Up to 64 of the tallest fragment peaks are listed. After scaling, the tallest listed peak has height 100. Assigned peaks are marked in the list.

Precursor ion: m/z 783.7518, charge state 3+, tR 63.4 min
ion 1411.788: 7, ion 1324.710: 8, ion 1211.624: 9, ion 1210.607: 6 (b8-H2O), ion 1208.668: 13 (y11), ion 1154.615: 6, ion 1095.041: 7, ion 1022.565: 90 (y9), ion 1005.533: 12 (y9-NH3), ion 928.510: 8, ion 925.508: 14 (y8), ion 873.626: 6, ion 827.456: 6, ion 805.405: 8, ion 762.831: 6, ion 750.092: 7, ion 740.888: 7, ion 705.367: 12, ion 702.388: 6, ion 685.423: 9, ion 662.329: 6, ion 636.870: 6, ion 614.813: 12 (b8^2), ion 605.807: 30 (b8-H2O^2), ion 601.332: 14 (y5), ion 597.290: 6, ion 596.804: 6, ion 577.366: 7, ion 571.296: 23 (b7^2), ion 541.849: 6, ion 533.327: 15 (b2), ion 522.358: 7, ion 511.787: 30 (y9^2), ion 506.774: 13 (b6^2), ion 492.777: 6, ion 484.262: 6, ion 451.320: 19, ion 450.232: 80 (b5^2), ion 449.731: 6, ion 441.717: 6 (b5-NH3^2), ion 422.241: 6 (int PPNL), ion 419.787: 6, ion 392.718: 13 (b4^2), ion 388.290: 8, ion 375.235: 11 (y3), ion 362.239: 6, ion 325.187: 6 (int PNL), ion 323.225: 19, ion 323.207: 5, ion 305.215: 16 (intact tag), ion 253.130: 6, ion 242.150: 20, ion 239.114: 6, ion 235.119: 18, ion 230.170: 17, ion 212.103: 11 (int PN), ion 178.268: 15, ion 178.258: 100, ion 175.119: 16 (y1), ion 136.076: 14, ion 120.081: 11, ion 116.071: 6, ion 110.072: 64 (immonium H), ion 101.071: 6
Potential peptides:
- [TMTpro]-LDHNDLESVPPNLPESLR, 99%
Calculated mass: 2348.2297 Da | Mass error: +1.7 ppm | Matched intensity: 52% | Backbone bonds with an ion: 11 of 17 | From protein: Mimecan (Ogn, Q62000) | Position in protein: 220-237 | Peptide ends: one end was not made by the enzyme

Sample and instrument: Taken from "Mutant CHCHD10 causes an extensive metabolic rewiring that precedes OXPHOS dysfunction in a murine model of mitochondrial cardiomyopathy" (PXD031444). The sample comes from Mus musculus. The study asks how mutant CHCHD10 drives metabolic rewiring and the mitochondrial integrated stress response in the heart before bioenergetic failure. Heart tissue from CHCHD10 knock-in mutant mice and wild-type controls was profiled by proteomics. The sample: material: heart. Enzymatic digestion was performed using trypsin. Fragmentation: HCD; instrument: Orbitrap Fusion Lumos.